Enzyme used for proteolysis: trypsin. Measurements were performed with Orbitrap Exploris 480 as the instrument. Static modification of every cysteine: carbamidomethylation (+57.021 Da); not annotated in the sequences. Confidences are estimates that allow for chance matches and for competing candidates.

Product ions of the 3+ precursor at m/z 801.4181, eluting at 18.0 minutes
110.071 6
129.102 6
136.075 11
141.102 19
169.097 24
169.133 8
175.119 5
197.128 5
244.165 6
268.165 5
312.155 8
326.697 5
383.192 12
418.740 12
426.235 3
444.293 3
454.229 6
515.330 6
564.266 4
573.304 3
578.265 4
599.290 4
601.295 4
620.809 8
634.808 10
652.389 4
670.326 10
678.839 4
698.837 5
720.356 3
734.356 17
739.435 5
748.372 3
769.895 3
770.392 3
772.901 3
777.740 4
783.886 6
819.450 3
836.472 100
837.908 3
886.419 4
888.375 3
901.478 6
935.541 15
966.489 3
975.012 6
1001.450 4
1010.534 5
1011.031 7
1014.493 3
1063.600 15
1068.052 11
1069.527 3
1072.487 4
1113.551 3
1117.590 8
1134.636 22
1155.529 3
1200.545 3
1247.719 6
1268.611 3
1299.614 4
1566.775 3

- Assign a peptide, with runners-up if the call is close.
  - APVDAFKECHLAQVPSHAVVAR (confidence 99%)

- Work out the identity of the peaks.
  836.472	y8
169.097	b2
1134.636	y11
141.102	a2
734.356	b13++
935.541	y9
1063.600	y10
383.192	b4
418.740	y8++
1068.052	y19++
634.808	b11++
670.326	b12++
169.133	int PV-CO
312.155	int PVD
1011.031	y18++ iso1
975.012	y17++
783.886	b14++
454.229	b5
901.478	y16++
110.071	imm(H)
1247.719	y12
515.330	y5
268.165	b3
326.697	y6++
175.119	y1
1010.534	y18++
197.128	int PV
578.265	b10++
777.740	y21+++
652.389	y6
601.295	b6
819.450	y8-NH3
966.489	y17-NH3++
426.235	a5
1155.529	b10
444.293	y4
573.304	a6
1566.775	b14
1268.611	b11